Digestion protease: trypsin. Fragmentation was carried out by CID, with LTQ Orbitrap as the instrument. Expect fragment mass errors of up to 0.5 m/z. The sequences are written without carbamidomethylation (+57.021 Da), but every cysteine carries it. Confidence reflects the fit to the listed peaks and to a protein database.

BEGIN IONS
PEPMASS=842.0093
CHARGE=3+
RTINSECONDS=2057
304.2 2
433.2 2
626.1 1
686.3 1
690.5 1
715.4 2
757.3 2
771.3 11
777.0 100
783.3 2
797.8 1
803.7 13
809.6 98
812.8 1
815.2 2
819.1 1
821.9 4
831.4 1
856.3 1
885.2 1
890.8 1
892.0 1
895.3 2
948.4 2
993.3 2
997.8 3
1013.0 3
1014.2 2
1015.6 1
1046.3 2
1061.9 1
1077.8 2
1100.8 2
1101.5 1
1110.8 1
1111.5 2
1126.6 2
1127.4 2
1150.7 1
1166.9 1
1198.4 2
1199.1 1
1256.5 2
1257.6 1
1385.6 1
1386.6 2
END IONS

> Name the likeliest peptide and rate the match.
KGGQSNEALELEEKES(ph)S(ph)DEER (prob. 99%)

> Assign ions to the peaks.
809.6 p-H3PO4+++ | 771.3 y12-H3PO4++ | 821.9 b15++ | 997.8 b18-H3PO4++ | 304.2 y2 | 1126.6 b20-H3PO4++ | 1077.8 y17++

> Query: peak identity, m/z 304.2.
m/z 304.2 is labelled y2, which refers to the last 2 residues (ER), charge 1+.

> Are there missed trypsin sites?
2, namely after K1 and K14.